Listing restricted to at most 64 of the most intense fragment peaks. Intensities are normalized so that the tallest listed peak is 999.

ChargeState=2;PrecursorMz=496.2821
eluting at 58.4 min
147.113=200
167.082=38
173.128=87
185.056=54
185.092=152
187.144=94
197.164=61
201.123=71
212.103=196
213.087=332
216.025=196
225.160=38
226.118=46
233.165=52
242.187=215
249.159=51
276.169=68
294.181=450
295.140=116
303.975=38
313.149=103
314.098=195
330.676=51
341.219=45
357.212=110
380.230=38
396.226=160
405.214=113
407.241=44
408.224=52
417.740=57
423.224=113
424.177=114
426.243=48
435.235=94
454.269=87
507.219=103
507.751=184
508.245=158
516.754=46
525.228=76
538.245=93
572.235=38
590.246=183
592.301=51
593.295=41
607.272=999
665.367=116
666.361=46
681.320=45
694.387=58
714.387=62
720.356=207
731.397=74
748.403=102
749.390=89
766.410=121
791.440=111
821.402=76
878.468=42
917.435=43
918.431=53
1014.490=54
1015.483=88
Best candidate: IKDNLFNK [80%] or LSPSLHPQL [5%]
Measured neutral mass: 990.550 Da
Fragment annotation under the best match: y1+ +K (147.113), y3+ +FN (408.224), y7+ (878.468), b2+ +IK (242.187), b3+ +D (357.212), b6+ +NLF (731.397), b7++ +N (423.224), b2-NH3+ (225.160), b6-NH3+ (714.387)

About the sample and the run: The sample was taken from Bos taurus. Recorded for this sample: material: testes parenchyma. Digestion protease: trypsin. Fragmentation by HCD; spectra measured on Q Exactive.